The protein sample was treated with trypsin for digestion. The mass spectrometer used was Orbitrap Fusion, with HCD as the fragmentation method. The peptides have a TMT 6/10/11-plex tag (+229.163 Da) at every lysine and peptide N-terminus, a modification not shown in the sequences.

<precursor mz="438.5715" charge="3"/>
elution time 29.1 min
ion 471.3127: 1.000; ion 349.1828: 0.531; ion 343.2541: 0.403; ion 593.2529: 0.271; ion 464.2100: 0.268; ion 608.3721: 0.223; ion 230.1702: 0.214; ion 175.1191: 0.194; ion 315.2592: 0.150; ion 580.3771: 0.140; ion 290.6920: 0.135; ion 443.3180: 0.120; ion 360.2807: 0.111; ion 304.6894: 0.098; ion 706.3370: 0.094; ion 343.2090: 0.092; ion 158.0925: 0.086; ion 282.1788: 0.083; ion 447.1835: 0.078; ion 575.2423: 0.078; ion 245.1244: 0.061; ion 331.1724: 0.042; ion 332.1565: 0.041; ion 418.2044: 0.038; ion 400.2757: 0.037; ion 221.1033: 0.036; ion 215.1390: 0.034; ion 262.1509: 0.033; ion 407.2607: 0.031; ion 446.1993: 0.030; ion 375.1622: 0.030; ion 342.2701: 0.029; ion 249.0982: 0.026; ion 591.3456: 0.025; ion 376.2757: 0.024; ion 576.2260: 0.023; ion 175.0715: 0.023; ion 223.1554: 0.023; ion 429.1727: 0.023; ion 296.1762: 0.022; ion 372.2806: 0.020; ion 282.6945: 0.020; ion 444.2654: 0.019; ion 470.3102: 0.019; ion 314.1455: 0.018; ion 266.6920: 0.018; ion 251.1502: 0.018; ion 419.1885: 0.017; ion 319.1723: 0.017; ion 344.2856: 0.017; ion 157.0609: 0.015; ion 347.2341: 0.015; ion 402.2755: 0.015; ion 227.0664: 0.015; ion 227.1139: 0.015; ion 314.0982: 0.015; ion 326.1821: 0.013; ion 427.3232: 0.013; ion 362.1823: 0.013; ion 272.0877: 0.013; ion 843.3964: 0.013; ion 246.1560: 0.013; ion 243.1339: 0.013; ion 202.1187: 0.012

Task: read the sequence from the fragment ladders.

The precursor at m/z 438.5715, charge 3+, has a neutral mass of 1312.693 Da.

y fragments, read from the C-terminus, starting with one water and one proton (19.018):
y1 175.1191: +156.1013 = R
y2 262.1509: +87.0318 = S
y3 349.1828: +87.0319 = S
y4 464.2100: +115.0272 = D
y5 593.2529: +129.0429 = E
y6 706.3370: +113.0841 = L/I
y7 843.3964: +137.0594 = H
From the last y ion to the whole peptide (MH+): 470.30 = perhaps L/I + Q, after taking off the terminal +229.16 (order unknown)

Stepping through the b ions from the N-terminus, beginning from a proton (1.007):
b1 343.2541: +342.2468 = L/I with the terminal +229.16
b2 471.3127: +128.0586 = Q
b3 608.3721: +137.0594 = H

For the matched peptide, IQHLEDSSR, the calculated mass is 1312.694 Da. Telling L from I takes more than these masses.

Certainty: 99%
Peak labels: 175.1191 [y1], 262.1509 [y2], 349.1828 [y3], 464.2100 [y4], 593.2529 [y5], 706.3370 [y6], 843.3964 [y7], 343.2541 [b1], 471.3127 [b2], 608.3721 [b3], 304.6894 [b3^2], 158.0925 [y1-17], 245.1244 [y2-17], 331.1724 [y3-18], 332.1565 [y3-17], 446.1993 [y4-18], 447.1835 [y4-17], 575.2423 [y5-18], 576.2260 [y5-17], 591.3456 [b3-17], 296.1762 [b3-17^2], 315.2592 [a1], 443.3180 [a2], 580.3771 [a3], 157.0609 [int. SS-18], 175.0715 [int. SS], 215.1390 [int. LE-28], 223.1554 [int. HL-28], 243.1339 [int. LE], 251.1502 [int. HL], 230.1702 [tag ion]